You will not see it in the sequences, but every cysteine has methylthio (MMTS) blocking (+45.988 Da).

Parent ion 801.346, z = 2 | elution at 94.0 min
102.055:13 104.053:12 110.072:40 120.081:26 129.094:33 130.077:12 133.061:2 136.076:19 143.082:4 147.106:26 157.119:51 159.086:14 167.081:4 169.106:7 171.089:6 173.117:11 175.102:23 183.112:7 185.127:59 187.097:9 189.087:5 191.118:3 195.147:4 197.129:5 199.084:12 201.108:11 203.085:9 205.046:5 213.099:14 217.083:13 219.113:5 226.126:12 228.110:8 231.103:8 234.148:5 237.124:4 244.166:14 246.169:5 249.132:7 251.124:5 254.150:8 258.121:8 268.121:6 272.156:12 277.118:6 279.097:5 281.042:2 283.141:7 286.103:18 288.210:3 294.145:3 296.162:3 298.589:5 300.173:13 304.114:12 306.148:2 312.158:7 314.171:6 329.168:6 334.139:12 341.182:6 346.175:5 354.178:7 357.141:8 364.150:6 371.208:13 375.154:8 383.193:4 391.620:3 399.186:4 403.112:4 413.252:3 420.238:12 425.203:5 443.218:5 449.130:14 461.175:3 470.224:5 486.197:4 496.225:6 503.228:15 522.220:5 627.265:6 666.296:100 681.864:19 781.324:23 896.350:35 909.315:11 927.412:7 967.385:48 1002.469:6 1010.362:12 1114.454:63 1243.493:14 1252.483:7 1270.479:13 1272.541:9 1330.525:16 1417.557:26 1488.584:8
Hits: {"IASSEFADDPCSSVK": "near certain"}
PTMs: only the fixed ones | Matched intensity: 43% | Protein's organism: Gallus gallus | Observed mass: 1600.677 Da
Matched peaks:
ion	m/z
imm. E	102.06
imm. F	120.08
b2	185.13
a3	244.17
b3-H2O	254.15
b3	272.16
int SSE-H2O	286.10
int SSE	304.11
int FAD	334.14
b4-H2O	341.18
int SEF	364.15
y4	420.24
b5-H2O	470.22
y6	666.30
y7	781.32
y8	896.35
y9	967.39
y10	1114.45
y11	1243.49
y12	1330.53
y13	1417.56
y14	1488.58

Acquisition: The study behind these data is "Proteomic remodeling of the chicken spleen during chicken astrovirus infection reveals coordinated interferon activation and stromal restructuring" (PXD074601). Organism: Gallus gallus. The sample: strain: specific-pathogen-free White Leghorn; material: spleen; time: 4 days post-infection. Enzyme used for proteolysis: trypsin. These spectra were measured on Q Exactive.